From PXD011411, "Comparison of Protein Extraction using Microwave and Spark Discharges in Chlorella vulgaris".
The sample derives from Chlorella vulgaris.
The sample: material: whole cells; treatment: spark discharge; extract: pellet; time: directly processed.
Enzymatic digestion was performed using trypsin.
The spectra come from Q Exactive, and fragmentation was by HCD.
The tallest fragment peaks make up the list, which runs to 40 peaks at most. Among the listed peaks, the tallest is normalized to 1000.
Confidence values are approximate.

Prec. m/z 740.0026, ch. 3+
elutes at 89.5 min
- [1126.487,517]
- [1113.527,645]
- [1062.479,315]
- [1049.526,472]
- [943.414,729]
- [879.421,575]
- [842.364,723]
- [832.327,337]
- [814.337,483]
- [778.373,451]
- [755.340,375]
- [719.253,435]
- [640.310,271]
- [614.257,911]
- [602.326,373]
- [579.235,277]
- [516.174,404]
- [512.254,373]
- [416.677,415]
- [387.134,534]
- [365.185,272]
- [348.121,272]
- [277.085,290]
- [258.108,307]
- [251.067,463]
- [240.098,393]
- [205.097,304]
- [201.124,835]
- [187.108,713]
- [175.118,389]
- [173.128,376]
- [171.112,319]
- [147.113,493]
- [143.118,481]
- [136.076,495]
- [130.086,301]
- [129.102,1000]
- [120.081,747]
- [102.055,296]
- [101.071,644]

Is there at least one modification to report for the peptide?
Yes; oxidation on M3 and oxidation on M18.

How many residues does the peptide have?
Residues: 20.

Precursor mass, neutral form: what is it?
2216.986 Da, where the mass equals 3 times (m/z − 1.00728).

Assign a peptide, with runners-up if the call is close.
EQM[Oxidation]EANLSSVGLTSDQFM[Oxidation]AK [firm]

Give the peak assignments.
y1 147.113
y3 365.185
y4 512.254
y5 640.310
y6 755.340
y7 842.364
y8 943.414
y10 1113.527
b2 258.108
b6 719.253
y1-18 129.102
y1-17 130.086
y2-17 201.124
y7-64 778.373
y8-64 879.421
y10-64 1049.526
b2-18 240.098
b3-18 387.134
b4-18 516.174
b7-18 814.337
a1 102.055
int. GL-28 143.118
int. GL 171.112
int. SV 187.108
int. M[Oxidation]E 277.085
int. M[Oxidation]EA 348.121
imm(Q) 101.071
imm(F) 120.081

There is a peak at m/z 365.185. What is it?
m/z 365.185 = y3; the last 3 residues (MAK), charge 1+.

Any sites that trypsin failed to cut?
None.

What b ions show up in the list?
b2 and b6.